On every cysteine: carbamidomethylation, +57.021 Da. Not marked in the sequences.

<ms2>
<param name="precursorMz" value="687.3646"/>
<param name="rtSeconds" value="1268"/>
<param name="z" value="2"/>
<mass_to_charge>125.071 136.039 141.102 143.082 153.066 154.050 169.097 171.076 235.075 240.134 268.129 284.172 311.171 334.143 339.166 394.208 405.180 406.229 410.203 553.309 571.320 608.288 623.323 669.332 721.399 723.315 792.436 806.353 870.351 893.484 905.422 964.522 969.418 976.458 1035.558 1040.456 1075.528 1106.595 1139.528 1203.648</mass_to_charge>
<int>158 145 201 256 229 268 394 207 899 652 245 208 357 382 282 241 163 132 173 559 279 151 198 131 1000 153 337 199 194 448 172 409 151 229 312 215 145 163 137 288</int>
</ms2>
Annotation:
- 284.172: y2 +HK
- 553.309: y5 +PTA
- 721.399: y7 +PA
- 792.436: y8 +A
- 893.484: y9 +T
- 964.522: y10 +A
- 1035.558: y11 +A
- 1106.595: y12 +A
- 1203.648: y13 +P
- 171.076: b2 +[+42.0106]-GA
- 268.129: b3 +P
- 339.166: b4 +A
- 410.203: b5 +A
- 153.066: b2-H2O
- 143.082: a2
- 240.134: a3
- 311.171: a4
- 141.102: int AP-CO
- 169.097: int AP
Best candidate: [+42.0106]-GAPAAATAPAPTAHK, probability 99%
PTMs: acetylation on the N-terminus
Molecular formula: C60H96N18O19
Monoisotopic mass: 1372.7099 Da
Protein match: Histone H1.10 (H1-10, Q92522)
Location: 129-143

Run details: Sampled organism(s): Homo sapiens. Experimental condition: clinical group: histologically normal; time: adult; material: testis; extract: SDS-PAGE gel protein fractionation; method: gel fractionation, LTQ Orbitrap Elite; fraction: 20. Enzyme used for proteolysis: trypsin. Ions fragmented via HCD.